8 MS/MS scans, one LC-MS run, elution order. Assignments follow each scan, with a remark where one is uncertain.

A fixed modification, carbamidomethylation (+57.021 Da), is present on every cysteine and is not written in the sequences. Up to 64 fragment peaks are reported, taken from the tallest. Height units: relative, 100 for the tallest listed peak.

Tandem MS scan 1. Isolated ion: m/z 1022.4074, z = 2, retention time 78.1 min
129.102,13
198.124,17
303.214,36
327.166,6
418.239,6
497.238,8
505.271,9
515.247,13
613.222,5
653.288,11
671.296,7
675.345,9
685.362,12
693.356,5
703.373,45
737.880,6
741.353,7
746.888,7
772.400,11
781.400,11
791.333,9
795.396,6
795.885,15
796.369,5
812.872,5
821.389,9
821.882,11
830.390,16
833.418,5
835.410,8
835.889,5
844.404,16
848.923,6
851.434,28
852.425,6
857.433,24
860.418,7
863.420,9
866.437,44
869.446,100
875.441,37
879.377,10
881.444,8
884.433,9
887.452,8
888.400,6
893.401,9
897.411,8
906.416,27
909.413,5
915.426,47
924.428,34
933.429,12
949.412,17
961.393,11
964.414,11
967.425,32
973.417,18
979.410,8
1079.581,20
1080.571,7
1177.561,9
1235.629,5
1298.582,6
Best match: TSS[Phospho]KESS[Phospho]PIPS[Phospho]PTSDRK
Conf.: 40%
Lower-ranked matches: TSS[Phospho]KES[Phospho]SPIPS[Phospho]PTSDRK (confidence 35%); T[Phospho]SSKESS[Phospho]PIPS[Phospho]PTSDRK (confidence 5%); T[Phospho]SSKES[Phospho]SPIPS[Phospho]PTSDRK (confidence 5%)
Matched peaks for the first candidate:
129.102,13 <y1-18>
198.124,17 <?>
303.214,36 <y2>
327.166,6 <?>
418.239,6 <y3>
497.238,8 <?>
505.271,9 <y4>
515.247,13 <b5-98>
613.222,5 <b5>
653.288,11 <?>
671.296,7 <?>
675.345,9 <?>
685.362,12 <y6-18>
693.356,5 <?>
703.373,45 <y6>
737.880,6 <?>
741.353,7 <?>
746.888,7 <?>
772.400,11 <y7-98>
781.400,11 <?>
791.333,9 <?>
795.396,6 <?>
795.885,15 <y14-98^2+>
796.369,5 <?>
812.872,5 <?>
821.389,9 <?>
821.882,11 <?>
830.390,16 <?>
833.418,5 <?>
835.410,8 <?>
835.889,5 <?>
844.404,16 <?>
848.923,6 <?>
851.434,28 <?>
852.425,6 <?>
857.433,24 <?>
860.418,7 <?>
863.420,9 <?>
866.437,44 <?>
869.446,100 <y8-98>
875.441,37 <?>
879.377,10 <y15-98^2+>
881.444,8 <?>
884.433,9 <?>
887.452,8 <?>
888.400,6 <?>
893.401,9 <?>
897.411,8 <?>
906.416,27 <?>
909.413,5 <?>
915.426,47 <?>
924.428,34 <?>
933.429,12 <?>
949.412,17 <y8-18>
961.393,11 <?>
964.414,11 <?>
967.425,32 <y8>
973.417,18 <p-98^2+>
979.410,8 <b9-98>
1079.581,20 <y10-98>
1080.571,7 <?>
1177.561,9 <y10>
1235.629,5 <?>
1298.582,6 <?>

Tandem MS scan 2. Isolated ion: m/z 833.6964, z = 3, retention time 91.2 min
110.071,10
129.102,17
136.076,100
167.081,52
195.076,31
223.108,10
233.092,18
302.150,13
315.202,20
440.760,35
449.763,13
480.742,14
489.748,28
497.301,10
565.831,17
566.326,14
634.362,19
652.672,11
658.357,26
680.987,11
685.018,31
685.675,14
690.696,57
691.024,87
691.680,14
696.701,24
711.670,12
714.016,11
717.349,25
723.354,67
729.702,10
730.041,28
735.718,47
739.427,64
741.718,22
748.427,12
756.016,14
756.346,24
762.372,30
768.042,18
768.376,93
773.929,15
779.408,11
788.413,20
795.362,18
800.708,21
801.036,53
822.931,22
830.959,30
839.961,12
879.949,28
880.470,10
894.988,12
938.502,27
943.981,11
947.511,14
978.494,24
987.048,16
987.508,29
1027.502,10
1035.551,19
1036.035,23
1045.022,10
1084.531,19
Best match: YS[Phospho]PSQNS[Phospho]PIHHIPSRRS[Phospho]PAK
Conf.: 80%
Lower-ranked matches: YS[Phospho]PSQNS[Phospho]PIHHIPS[Phospho]RRSPAK (confidence 15%)
Matched peaks for the first candidate:
110.071,10 <imm. H>
129.102,17 <y1-18>
136.076,100 <imm. Y>
167.081,52 <?>
195.076,31 <?>
223.108,10 <?>
233.092,18 <b2-98>
302.150,13 <?>
315.202,20 <y3>
440.760,35 <y8-98^2+>
449.763,13 <?>
480.742,14 <y8-18^2+>
489.748,28 <y8^2+>
497.301,10 <y9-98^2+>
565.831,17 <y10-98^2+>
566.326,14 <?>
634.362,19 <y11-98^2+>
652.672,11 <?>
658.357,26 <?>
680.987,11 <?>
685.018,31 <?>
685.675,14 <?>
690.696,57 <?>
691.024,87 <?>
691.680,14 <?>
696.701,24 <?>
711.670,12 <?>
714.016,11 <?>
717.349,25 <?>
723.354,67 <?>
729.702,10 <?>
730.041,28 <?>
735.718,47 <?>
739.427,64 <y13-98^2+>
741.718,22 <?>
748.427,12 <?>
756.016,14 <?>
756.346,24 <?>
762.372,30 <?>
768.042,18 <?>
768.376,93 <?>
773.929,15 <?>
779.408,11 <y13-18^2+>
788.413,20 <y13^2+>
795.362,18 <?>
800.708,21 <?>
801.036,53 <p-98^3+>
822.931,22 <y14-98^2+>
830.959,30 <?>
839.961,12 <?>
879.949,28 <y15-98^2+>
880.470,10 <?>
894.988,12 <?>
938.502,27 <?>
943.981,11 <y16-98^2+>
947.511,14 <?>
978.494,24 <y8>
987.048,16 <?>
987.508,29 <y17-98^2+>
1027.502,10 <?>
1035.551,19 <?>
1036.035,23 <y18-98^2+>
1045.022,10 <?>
1084.531,19 <?>

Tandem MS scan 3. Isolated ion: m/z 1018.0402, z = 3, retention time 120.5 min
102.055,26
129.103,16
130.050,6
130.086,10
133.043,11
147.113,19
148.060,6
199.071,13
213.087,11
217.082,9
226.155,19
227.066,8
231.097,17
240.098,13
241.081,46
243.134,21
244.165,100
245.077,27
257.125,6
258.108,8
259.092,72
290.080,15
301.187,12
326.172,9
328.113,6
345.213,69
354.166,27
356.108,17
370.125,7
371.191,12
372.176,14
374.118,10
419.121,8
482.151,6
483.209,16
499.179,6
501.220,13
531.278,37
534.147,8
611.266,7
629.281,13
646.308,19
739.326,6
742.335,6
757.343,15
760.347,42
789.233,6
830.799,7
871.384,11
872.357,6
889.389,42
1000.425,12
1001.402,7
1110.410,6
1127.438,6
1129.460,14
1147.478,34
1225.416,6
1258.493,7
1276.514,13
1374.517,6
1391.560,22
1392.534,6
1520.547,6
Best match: EEEEEEEGSPQEEEEEEEEENRAEE
Conf.: 50%
Lower-ranked matches: something else (confidence 50%)
Matched peaks:
102.055,26 <a1>
129.103,16 <?>
130.050,6 <y1-18>
130.086,10 <?>
133.043,11 <?>
147.113,19 <?>
148.060,6 <y1>
199.071,13 <?>
213.087,11 <?>
217.082,9 <?>
226.155,19 <?>
227.066,8 <?>
231.097,17 <a2>
240.098,13 <?>
241.081,46 <b2-18>
243.134,21 <?>
244.165,100 <?>
245.077,27 <?>
257.125,6 <?>
258.108,8 <?>
259.092,72 <b2>
290.080,15 <?>
301.187,12 <?>
326.172,9 <?>
328.113,6 <?>
345.213,69 <?>
354.166,27 <?>
356.108,17 <?>
370.125,7 <b3-18>
371.191,12 <?>
372.176,14 <?>
374.118,10 <?>
419.121,8 <?>
482.151,6 <?>
483.209,16 <?>
499.179,6 <?>
501.220,13 <?>
531.278,37 <?>
534.147,8 <?>
611.266,7 <?>
629.281,13 <?>
646.308,19 <?>
739.326,6 <?>
742.335,6 <?>
757.343,15 <?>
760.347,42 <?>
789.233,6 <?>
830.799,7 <?>
871.384,11 <?>
872.357,6 <?>
889.389,42 <?>
1000.425,12 <?>
1001.402,7 <?>
1110.410,6 <?>
1127.438,6 <?>
1129.460,14 <?>
1147.478,34 <?>
1225.416,6 <?>
1258.493,7 <?>
1276.514,13 <?>
1374.517,6 <y11-18>
1391.560,22 <?>
1392.534,6 <y11>
1520.547,6 <?>

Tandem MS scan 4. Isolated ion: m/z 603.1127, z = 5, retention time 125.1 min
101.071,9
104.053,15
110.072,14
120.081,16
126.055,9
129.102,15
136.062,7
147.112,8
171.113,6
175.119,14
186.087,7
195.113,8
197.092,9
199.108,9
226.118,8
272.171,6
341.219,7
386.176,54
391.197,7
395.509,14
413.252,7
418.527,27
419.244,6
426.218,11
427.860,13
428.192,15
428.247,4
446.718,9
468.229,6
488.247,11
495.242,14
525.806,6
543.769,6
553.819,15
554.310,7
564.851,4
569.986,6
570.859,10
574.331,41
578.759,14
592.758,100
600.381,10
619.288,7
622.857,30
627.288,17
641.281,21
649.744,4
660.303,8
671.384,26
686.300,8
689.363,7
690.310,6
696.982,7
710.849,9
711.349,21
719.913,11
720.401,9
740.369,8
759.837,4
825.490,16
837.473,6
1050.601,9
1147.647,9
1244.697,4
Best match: VISHDRDS[Phospho]PPPPPPPPPPPQPQPSLKR with an M+1 precursor
Conf.: 70%
Lower-ranked matches: VIS[Phospho]HDRDSPPPPPPPPPPPQPQPSLKR with an M+1 precursor (confidence 15%)
Matched peaks for the first candidate:
101.071,9 <imm. Q>
104.053,15 <?>
110.072,14 <imm. H>
120.081,16 <?>
126.055,9 <?>
129.102,15 <?>
136.062,7 <?>
147.112,8 <?>
171.113,6 <?>
175.119,14 <y1>
186.087,7 <?>
195.113,8 <PP internal>
197.092,9 <?>
199.108,9 <?>
226.118,8 <PQ internal>
272.171,6 <?>
341.219,7 <?>
386.176,54 <?>
391.197,7 <?>
395.509,14 <b10^3+>
413.252,7 <y7^2+>
418.527,27 <?>
419.244,6 <b4-18>
426.218,11 <?>
427.860,13 <b11^3+>
428.192,15 <b11^3+ iso1>
428.247,4 <?>
446.718,9 <b8-98^2+>
468.229,6 <?>
488.247,11 <?>
495.242,14 <b9-98^2+>
525.806,6 <y9^2+>
543.769,6 <b10-98^2+>
553.819,15 <?>
554.310,7 <?>
564.851,4 <?>
569.986,6 <?>
570.859,10 <?>
574.331,41 <y10^2+>
578.759,14 <?>
592.758,100 <b10^2+>
600.381,10 <y5>
619.288,7 <?>
622.857,30 <y11^2+>
627.288,17 <?>
641.281,21 <b11^2+>
649.744,4 <?>
660.303,8 <?>
671.384,26 <y12^2+>
686.300,8 <?>
689.363,7 <?>
690.310,6 <?>
696.982,7 <?>
710.849,9 <?>
711.349,21 <?>
719.913,11 <y13^2+>
720.401,9 <?>
740.369,8 <?>
759.837,4 <?>
825.490,16 <y7>
837.473,6 <?>
1050.601,9 <y9>
1147.647,9 <y10>
1244.697,4 <y11>

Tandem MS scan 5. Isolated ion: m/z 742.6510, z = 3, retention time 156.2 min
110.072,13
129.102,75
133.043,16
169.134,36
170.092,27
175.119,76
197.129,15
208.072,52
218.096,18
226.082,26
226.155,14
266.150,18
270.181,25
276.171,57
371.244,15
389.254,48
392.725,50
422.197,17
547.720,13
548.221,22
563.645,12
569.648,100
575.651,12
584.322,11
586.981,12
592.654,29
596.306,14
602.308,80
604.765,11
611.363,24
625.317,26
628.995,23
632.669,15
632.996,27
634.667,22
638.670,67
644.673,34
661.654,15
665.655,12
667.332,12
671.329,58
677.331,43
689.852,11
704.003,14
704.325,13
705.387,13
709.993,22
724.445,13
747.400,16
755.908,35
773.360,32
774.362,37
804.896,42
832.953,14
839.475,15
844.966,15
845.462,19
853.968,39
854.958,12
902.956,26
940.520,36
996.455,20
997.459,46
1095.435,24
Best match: S[Phospho]SS[Phospho]PVTELASRS[Phospho]PIRQDR
Conf.: 50%
Lower-ranked matches: SS[Phospho]S[Phospho]PVTELASRS[Phospho]PIRQDR (confidence 20%); S[Phospho]S[Phospho]SPVTELASRS[Phospho]PIRQDR (confidence 5%); S[Phospho]SS[Phospho]PVTELAS[Phospho]RSPIRQDR (confidence 5%); something else (confidence 20%)
Matched peaks for the first candidate:
110.072,13 <?>
129.102,75 <?>
133.043,16 <?>
169.134,36 <?>
170.092,27 <?>
175.119,76 <y1>
197.129,15 <?>
208.072,52 <?>
218.096,18 <?>
226.082,26 <?>
226.155,14 <?>
266.150,18 <?>
270.181,25 <?>
276.171,57 <?>
371.244,15 <?>
389.254,48 <?>
392.725,50 <y6^2+>
422.197,17 <?>
547.720,13 <?>
548.221,22 <?>
563.645,12 <?>
569.648,100 <?>
575.651,12 <?>
584.322,11 <y10-98^2+>
586.981,12 <?>
592.654,29 <?>
596.306,14 <?>
602.308,80 <y15^3+>
604.765,11 <?>
611.363,24 <?>
625.317,26 <?>
628.995,23 <?>
632.669,15 <?>
632.996,27 <?>
634.667,22 <?>
638.670,67 <?>
644.673,34 <?>
661.654,15 <?>
665.655,12 <?>
667.332,12 <?>
671.329,58 <?>
677.331,43 <?>
689.852,11 <y11^2+>
704.003,14 <?>
704.325,13 <?>
705.387,13 <y12-98^2+>
709.993,22 <p-98^3+>
724.445,13 <?>
747.400,16 <?>
755.908,35 <y13-98^2+>
773.360,32 <?>
774.362,37 <?>
804.896,42 <y13^2+>
832.953,14 <?>
839.475,15 <?>
844.966,15 <?>
845.462,19 <?>
853.968,39 <y15-98^2+>
854.958,12 <?>
902.956,26 <y15^2+>
940.520,36 <?>
996.455,20 <?>
997.459,46 <?>
1095.435,24 <?>

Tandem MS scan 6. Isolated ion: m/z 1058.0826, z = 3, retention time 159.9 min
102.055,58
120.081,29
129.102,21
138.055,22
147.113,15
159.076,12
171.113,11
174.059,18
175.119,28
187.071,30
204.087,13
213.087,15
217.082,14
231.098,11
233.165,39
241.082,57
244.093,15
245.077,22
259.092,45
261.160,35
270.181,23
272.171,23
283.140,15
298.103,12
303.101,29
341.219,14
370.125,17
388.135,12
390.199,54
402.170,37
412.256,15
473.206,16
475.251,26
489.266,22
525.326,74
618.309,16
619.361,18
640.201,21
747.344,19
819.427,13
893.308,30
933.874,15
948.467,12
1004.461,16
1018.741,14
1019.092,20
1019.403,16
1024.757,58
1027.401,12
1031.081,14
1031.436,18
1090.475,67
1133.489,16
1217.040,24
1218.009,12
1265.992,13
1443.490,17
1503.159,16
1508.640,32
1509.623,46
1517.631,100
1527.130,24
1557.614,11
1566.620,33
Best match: MEVAEPS[Phospho]S[Phospho]PTEEEEEEEEHSAEPRPR with an M+2 precursor
Conf.: 60%
Lower-ranked matches: something else (confidence 40%)
Matched peaks:
102.055,58 <imm. E>
120.081,29 <?>
129.102,21 <?>
138.055,22 <?>
147.113,15 <?>
159.076,12 <?>
171.113,11 <?>
174.059,18 <?>
175.119,28 <y1>
187.071,30 <?>
204.087,13 <?>
213.087,15 <?>
217.082,14 <?>
231.098,11 <?>
233.165,39 <?>
241.082,57 <?>
244.093,15 <?>
245.077,22 <?>
259.092,45 <?>
261.160,35 <?>
270.181,23 <?>
272.171,23 <y2>
283.140,15 <?>
298.103,12 <?>
303.101,29 <?>
341.219,14 <?>
370.125,17 <?>
388.135,12 <?>
390.199,54 <?>
402.170,37 <?>
412.256,15 <?>
473.206,16 <?>
475.251,26 <y8^2+>
489.266,22 <?>
525.326,74 <y4>
618.309,16 <?>
619.361,18 <?>
640.201,21 <?>
747.344,19 <?>
819.427,13 <?>
893.308,30 <b8-98>
933.874,15 <?>
948.467,12 <?>
1004.461,16 <?>
1018.741,14 <?>
1019.092,20 <?>
1019.403,16 <?>
1024.757,58 <p-98^3+>
1027.401,12 <?>
1031.081,14 <?>
1031.436,18 <?>
1090.475,67 <y18^2+>
1133.489,16 <?>
1217.040,24 <?>
1218.009,12 <?>
1265.992,13 <?>
1443.490,17 <?>
1503.159,16 <?>
1508.640,32 <?>
1509.623,46 <?>
1517.631,100 <?>
1527.130,24 <?>
1557.614,11 <?>
1566.620,33 <?>

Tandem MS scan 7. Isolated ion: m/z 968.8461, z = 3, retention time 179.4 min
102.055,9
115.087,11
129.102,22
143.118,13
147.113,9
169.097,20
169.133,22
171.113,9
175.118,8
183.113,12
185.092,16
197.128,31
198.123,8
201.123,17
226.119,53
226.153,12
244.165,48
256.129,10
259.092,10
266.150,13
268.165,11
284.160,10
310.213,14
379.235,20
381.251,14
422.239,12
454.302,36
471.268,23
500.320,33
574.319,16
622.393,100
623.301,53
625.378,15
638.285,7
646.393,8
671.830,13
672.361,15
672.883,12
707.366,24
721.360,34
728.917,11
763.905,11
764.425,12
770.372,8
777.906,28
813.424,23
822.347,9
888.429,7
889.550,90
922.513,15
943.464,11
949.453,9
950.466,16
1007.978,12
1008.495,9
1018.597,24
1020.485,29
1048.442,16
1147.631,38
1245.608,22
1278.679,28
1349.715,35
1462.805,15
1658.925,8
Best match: AVTKRS[Phospho]PEAPQPVIAMEEPAVPAPLPK with an M+1 precursor
Conf.: 85%
Lower-ranked matches: AVT[Phospho]KRSPEAPQPVIAMEEPAVPAPLPK with an M+1 precursor (confidence 10%)
Matched peaks for the first candidate:
102.055,9 <imm. E>
115.087,11 <?>
129.102,22 <y1-18>
143.118,13 <a2>
147.113,9 <y1>
169.097,20 <AP internal>
169.133,22 <PV-28 internal>
171.113,9 <b2>
175.118,8 <?>
183.113,12 <VT-18 internal>
185.092,16 <?>
197.128,31 <PV internal>
198.123,8 <PQ-28 internal>
201.123,17 <VT internal>
226.119,53 <PQ internal>
226.153,12 <y2-18>
244.165,48 <y2>
256.129,10 <?>
259.092,10 <EE internal>
266.150,13 <PAP internal>
268.165,11 <PAV internal>
284.160,10 <?>
310.213,14 <PVI internal>
379.235,20 <PAPL internal>
381.251,14 <PVIA internal>
422.239,12 <PQPV internal>
454.302,36 <y4>
471.268,23 <?>
500.320,33 <?>
574.319,16 <y11^2+>
622.393,100 <y6>
623.301,53 <b11^2+>
625.378,15 <b6-98>
638.285,7 <?>
646.393,8 <?>
671.830,13 <b12^2+>
672.361,15 <?>
672.883,12 <?>
707.366,24 <?>
721.360,34 <b13^2+>
728.917,11 <b14-98^2+>
763.905,11 <?>
764.425,12 <b15-98^2+>
770.372,8 <?>
777.906,28 <b14^2+>
813.424,23 <b15^2+>
822.347,9 <?>
888.429,7 <?>
889.550,90 <y9>
922.513,15 <b9-98>
943.464,11 <b17^2+>
949.453,9 <b8>
950.466,16 <?>
1007.978,12 <b18^2+>
1008.495,9 <?>
1018.597,24 <y10>
1020.485,29 <b9>
1048.442,16 <?>
1147.631,38 <y11>
1245.608,22 <b11>
1278.679,28 <y12>
1349.715,35 <y13>
1462.805,15 <y14>
1658.925,8 <y16>

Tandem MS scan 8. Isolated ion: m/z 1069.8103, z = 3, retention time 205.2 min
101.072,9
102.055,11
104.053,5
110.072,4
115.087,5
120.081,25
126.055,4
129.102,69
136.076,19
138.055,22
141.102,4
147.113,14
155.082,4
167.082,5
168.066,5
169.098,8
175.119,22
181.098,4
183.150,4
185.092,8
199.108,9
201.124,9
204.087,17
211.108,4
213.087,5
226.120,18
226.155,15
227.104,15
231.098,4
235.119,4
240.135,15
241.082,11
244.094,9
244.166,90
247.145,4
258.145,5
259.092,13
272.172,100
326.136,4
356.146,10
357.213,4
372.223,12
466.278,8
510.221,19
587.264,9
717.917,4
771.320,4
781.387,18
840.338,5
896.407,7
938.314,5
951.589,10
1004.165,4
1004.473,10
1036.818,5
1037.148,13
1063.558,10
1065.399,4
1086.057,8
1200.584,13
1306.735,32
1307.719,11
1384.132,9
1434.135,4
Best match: KLDDDS[Phospho]DS[Phospho]PSFFEEKPEEPVVLALDPK with an M+1 precursor
Conf.: 85%
Lower-ranked matches: something else (confidence 15%)
Matched peaks:
101.072,9 <?>
102.055,11 <imm. E>
104.053,5 <?>
110.072,4 <?>
115.087,5 <?>
120.081,25 <imm. F>
126.055,4 <?>
129.102,69 <y1-18>
136.076,19 <?>
138.055,22 <?>
141.102,4 <?>
147.113,14 <y1>
155.082,4 <?>
167.082,5 <?>
168.066,5 <?>
169.098,8 <?>
175.119,22 <?>
181.098,4 <?>
183.150,4 <?>
185.092,8 <?>
199.108,9 <?>
201.124,9 <?>
204.087,17 <?>
211.108,4 <?>
213.087,5 <?>
226.120,18 <?>
226.155,15 <y2-18>
227.104,15 <?>
231.098,4 <?>
235.119,4 <?>
240.135,15 <?>
241.082,11 <?>
244.094,9 <?>
244.166,90 <y2>
247.145,4 <?>
258.145,5 <?>
259.092,13 <?>
272.172,100 <?>
326.136,4 <?>
356.146,10 <PEE internal>
357.213,4 <b3>
372.223,12 <?>
466.278,8 <?>
510.221,19 <?>
587.264,9 <b5>
717.917,4 <y13^2+>
771.320,4 <b7-98>
781.387,18 <?>
840.338,5 <?>
896.407,7 <?>
938.314,5 <b8-98>
951.589,10 <y9>
1004.165,4 <?>
1004.473,10 <?>
1036.818,5 <p-98^3+>
1037.148,13 <p-98^3+ iso1>
1063.558,10 <?>
1065.399,4 <?>
1086.057,8 <y19^2+>
1200.584,13 <?>
1306.735,32 <y12>
1307.719,11 <?>
1384.132,9 <?>
1434.135,4 <y25-98^2+>

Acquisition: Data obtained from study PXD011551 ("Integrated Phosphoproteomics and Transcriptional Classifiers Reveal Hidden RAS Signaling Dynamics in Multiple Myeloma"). Sample organism: Homo sapiens. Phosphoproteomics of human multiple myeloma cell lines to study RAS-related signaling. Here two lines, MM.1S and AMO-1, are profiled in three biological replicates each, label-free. Sample details: health: multiple myeloma; strain: AMO-1; extract: phosphopeptide enrichment (Fe3+-IMAC). Protease: trypsin. Instrument used: Q Exactive Plus. Fragmentation used: HCD.